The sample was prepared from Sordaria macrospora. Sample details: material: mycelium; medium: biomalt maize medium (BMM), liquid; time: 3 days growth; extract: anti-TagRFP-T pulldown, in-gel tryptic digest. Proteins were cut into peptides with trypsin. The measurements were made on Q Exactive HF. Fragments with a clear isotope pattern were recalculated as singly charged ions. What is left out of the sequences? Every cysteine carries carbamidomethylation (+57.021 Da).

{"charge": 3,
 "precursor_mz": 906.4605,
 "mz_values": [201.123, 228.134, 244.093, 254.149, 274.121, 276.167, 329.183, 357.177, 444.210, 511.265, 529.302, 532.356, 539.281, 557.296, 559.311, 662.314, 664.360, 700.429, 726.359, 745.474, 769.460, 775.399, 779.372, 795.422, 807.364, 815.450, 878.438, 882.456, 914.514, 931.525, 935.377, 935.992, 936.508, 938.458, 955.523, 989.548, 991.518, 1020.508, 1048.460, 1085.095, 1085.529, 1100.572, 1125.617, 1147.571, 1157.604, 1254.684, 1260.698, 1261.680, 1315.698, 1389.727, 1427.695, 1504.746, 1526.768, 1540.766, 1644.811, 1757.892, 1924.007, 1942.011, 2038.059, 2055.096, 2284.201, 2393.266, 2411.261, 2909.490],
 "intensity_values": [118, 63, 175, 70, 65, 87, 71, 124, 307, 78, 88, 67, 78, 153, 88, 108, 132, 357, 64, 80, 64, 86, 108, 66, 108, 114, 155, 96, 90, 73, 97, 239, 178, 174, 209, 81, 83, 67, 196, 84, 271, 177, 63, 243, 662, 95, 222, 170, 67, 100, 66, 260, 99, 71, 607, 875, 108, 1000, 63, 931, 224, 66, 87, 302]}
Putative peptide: LDM[+15.9949]DTTQNIVLNSVGADVDPLTELK [fairly high, 90%]
Calculated mass: 2716.3477 Da
Species: Sordaria macrospora
Precursor neutral mass: 2716.360 Da
Identified fragments: a2 (201.12) | y6 (700.43) | y7 (815.45) | y8 (914.51) | b8 (935.38) | b9 (1048.46) | y11 (1157.60)